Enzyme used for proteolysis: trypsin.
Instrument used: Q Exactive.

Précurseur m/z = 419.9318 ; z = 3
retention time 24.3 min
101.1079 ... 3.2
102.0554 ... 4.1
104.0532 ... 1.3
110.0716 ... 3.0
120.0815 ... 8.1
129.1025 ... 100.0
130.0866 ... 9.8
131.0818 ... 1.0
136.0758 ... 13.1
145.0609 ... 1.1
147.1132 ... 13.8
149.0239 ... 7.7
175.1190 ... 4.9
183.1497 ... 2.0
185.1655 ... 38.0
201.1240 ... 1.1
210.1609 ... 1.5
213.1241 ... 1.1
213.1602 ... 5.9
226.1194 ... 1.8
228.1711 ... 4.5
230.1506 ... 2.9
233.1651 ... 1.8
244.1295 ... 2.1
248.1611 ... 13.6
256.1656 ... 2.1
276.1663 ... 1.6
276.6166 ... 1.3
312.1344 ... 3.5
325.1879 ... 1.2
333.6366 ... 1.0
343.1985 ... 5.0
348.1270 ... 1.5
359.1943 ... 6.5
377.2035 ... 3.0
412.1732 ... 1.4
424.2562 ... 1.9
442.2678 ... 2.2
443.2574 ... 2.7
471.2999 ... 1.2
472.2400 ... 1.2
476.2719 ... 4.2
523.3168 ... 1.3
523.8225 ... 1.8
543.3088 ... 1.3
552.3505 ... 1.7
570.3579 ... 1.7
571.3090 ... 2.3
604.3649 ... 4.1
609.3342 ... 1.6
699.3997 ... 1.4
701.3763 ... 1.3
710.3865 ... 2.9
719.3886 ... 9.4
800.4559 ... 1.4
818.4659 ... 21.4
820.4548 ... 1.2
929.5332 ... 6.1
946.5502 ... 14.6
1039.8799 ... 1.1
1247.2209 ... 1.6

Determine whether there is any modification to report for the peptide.
No, none to report.

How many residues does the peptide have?
11 residues long.

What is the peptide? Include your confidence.
1. VLVKVDKVETK: 0.99

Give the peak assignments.
101.1079 (imm K) | 102.0554 (imm E) | 129.1025 (y1-H2O) | 130.0866 (y1-NH3) | 147.1132 (y1) | 185.1655 (a2) | 213.1602 (b2) | 228.1711 (int. VK) | 230.1506 (y2-H2O) | 244.1295 (int. DK) | 248.1611 (y2) | 343.1985 (int. KVD) | 359.1943 (y3-H2O) | 377.2035 (y3) | 442.2678 (int. VKVD) | 472.2400 (int. DKVE) | 476.2719 (y4) | 523.3168 (y9 2+) | 604.3649 (y5) | 701.3763 (y6-H2O) | 719.3886 (y6) | 800.4559 (y7-H2O) | 818.4659 (y7) | 929.5332 (y8-NH3) | 946.5502 (y8)

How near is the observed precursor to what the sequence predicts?
Theoretical m/z = 419.9307, thus error = +2.5 ppm.